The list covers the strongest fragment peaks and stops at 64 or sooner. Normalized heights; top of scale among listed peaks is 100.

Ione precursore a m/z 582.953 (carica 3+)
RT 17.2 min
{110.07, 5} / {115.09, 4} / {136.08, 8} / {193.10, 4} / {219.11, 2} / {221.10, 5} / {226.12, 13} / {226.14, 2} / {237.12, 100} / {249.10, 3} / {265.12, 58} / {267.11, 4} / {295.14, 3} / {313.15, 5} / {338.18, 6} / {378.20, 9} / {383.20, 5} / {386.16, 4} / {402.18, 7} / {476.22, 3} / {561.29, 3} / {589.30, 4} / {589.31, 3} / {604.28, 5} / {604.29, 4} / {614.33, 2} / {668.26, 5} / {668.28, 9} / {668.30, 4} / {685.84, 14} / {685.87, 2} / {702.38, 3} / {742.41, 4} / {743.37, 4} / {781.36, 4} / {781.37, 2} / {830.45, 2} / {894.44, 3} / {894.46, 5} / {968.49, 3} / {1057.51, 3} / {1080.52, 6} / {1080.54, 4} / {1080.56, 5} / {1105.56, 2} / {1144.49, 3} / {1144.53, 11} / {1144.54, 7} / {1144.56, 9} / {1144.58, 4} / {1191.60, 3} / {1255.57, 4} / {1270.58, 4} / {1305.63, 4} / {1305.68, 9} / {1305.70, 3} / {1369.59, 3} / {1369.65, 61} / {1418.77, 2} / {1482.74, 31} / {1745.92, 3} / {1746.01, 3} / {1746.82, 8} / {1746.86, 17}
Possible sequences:
- TYLPQSYLIHEHM(+15.99)V: 75%
- TYLPQSYLIHEH(+15.99)MV: 25%
The site of the modification is ambiguous.
Protein: Integral membrane protein 2B (ITM2B, Q9Y287)
Protein's organism: Homo sapiens
Observed mass: 1745.837 Da
Ions assigned (first sequence):
{110.07, 5} [imm. H] / {115.09, 4} [?] / {136.08, 8} [imm. Y] / {193.10, 4} [?] / {219.11, 2} [?] / {221.10, 5} [?] / {226.12, 13} [int. PQ] / {226.14, 2} [?] / {237.12, 100} [a2] / {249.10, 3} [int. HE-H2O] / {265.12, 58} [b2] / {267.11, 4} [int. HE] / {295.14, 3} [int. PQS-H2O] / {313.15, 5} [int. PQS] / {338.18, 6} [y3-CH4SO] / {378.20, 9} [b3] / {383.20, 5} [?] / {386.16, 4} [?] / {402.18, 7} [y3] / {476.22, 3} [?] / {561.29, 3} [?] / {589.30, 4} [int. PQSYL] / {589.31, 3} [?] / {604.28, 5} [?] / {604.29, 4} [?] / {614.33, 2} [?] / {668.26, 5} [?] / {668.28, 9} [y5] / {668.30, 4} [?] / {685.84, 14} [?] / {685.87, 2} [?] / {702.38, 3} [int. PQSYLI] / {742.41, 4} [?] / {743.37, 4} [?] / {781.36, 4} [?] / {781.37, 2} [y6] / {830.45, 2} [y7-CH4SO] / {894.44, 3} [?] / {894.46, 5} [y7] / {968.49, 3} [?] / {1057.51, 3} [y8] / {1080.52, 6} [?] / {1080.54, 4} [?] / {1080.56, 5} [?] / {1105.56, 2} [?] / {1144.49, 3} [?] / {1144.53, 11} [?] / {1144.54, 7} [y9] / {1144.56, 9} [?] / {1144.58, 4} [?] / {1191.60, 3} [?] / {1255.57, 4} [y10-NH3] / {1270.58, 4} [?] / {1305.63, 4} [?] / {1305.68, 9} [?] / {1305.70, 3} [?] / {1369.59, 3} [?] / {1369.65, 61} [y11] / {1418.77, 2} [?] / {1482.74, 31} [b12] / {1745.92, 3} [?] / {1746.01, 3} [?] / {1746.82, 8} [?] / {1746.86, 17} [precursor]

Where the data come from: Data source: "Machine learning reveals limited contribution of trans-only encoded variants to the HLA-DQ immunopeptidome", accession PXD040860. Source species: Homo sapiens. Conditions of this sample: run type: fraction series; strain: IHW09072; material: HLA-homozygous B lymphoblastoid cells; medium: RPMI with 15% fetal bovine serum and sodium pyruvate; extract: HLA-DQ-bound peptides (SPVL3 antibody affinity eluate); fraction: RP-HPLC fraction 23. No protease was added before measurement. Tandem mass spectra were obtained on TripleTOF 5600.